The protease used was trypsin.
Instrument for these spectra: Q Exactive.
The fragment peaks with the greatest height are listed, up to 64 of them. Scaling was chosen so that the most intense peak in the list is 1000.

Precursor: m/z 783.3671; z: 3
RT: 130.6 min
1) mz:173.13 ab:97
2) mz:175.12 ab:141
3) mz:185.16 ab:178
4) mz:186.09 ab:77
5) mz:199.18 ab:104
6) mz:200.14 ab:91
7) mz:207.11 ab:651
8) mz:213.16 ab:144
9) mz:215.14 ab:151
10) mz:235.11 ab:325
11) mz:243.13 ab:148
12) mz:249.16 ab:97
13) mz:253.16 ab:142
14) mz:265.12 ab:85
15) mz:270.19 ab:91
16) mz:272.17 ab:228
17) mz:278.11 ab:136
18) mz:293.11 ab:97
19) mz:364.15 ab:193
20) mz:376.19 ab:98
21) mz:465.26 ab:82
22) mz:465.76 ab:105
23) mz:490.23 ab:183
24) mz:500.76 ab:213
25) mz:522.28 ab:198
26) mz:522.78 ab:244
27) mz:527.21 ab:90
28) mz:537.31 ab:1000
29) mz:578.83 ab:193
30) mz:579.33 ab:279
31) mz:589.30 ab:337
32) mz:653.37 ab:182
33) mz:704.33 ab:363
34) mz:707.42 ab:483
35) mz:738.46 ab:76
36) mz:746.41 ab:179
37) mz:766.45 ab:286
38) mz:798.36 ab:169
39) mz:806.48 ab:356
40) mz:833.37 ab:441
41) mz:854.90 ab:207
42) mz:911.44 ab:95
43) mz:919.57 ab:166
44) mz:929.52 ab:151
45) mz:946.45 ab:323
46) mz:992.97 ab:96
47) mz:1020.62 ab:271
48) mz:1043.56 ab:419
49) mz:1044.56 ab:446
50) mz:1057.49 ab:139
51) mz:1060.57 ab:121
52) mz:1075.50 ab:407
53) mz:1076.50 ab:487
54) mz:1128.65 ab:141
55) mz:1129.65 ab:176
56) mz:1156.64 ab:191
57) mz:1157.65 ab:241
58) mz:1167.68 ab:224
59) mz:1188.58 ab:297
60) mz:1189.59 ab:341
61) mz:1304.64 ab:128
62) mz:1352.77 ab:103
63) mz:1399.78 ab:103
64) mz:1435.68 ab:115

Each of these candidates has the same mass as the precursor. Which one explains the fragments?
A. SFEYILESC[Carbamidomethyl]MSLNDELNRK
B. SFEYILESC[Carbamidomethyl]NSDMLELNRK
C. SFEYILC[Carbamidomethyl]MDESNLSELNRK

(C)

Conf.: near certain, 99%
Interpreted peaks: a2 at 207.11; b2 at 235.11; b3 at 364.15; b4 at 527.21; y6 at 746.41; y13^2 at 798.36; y14^2 at 854.90; y15^2 at 911.44; y16^2 at 992.97; y17^2 at 1057.49; y9 at 1060.57; y11 at 1304.64; y12 at 1435.68